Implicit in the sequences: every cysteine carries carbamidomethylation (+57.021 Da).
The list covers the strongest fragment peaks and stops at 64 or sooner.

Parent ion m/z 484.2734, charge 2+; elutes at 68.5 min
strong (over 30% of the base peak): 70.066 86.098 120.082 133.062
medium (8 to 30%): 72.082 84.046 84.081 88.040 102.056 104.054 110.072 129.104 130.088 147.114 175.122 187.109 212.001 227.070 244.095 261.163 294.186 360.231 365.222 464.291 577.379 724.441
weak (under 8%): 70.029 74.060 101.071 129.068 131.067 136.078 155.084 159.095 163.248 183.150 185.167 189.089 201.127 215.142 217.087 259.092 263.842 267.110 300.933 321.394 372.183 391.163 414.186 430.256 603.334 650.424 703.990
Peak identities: 147.114: y1, 294.186: y2, 365.222: y3, 464.291: y4, 577.379: y5, 724.441: y6, 244.095: b2, 391.163: b3, 129.104: y1-H2O, 130.088: y1-NH3, 227.070: b2-NH3, 88.040: a1, 261.163: int. FL, 360.231: int. FLV, 72.082: Imm-V, 84.046: Imm-Q-NH3, 84.081: Imm-K-NH3, 86.098: Imm-L/I, 101.071: Imm-Q, 120.082: Imm-F
Hits:
* DQFLVAFK (99%)
Theoretical neutral mass: 966.5175 Da
Mass error: +15.3 ppm
Explained intensity: 62%
Backbone bonds with an ion: 6 of 7
From protein: ATP synthase F(1) complex subunit gamma, mitochondrial (ATP5F1C, P36542)
Organism: Homo sapiens
Precursor neutral mass: 966.532 Da
Order not fixed by the main ion series: D1-Q2

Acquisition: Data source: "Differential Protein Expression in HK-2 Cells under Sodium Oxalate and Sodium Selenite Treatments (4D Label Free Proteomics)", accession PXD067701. Sampled organism(s): Homo sapiens. Experimental condition: strain: HK-2; material: cells; treatment: sodium oxalate. The enzyme used for digestion was trypsin. Acquisition details: instrument Q Exactive, fragmentation HCD.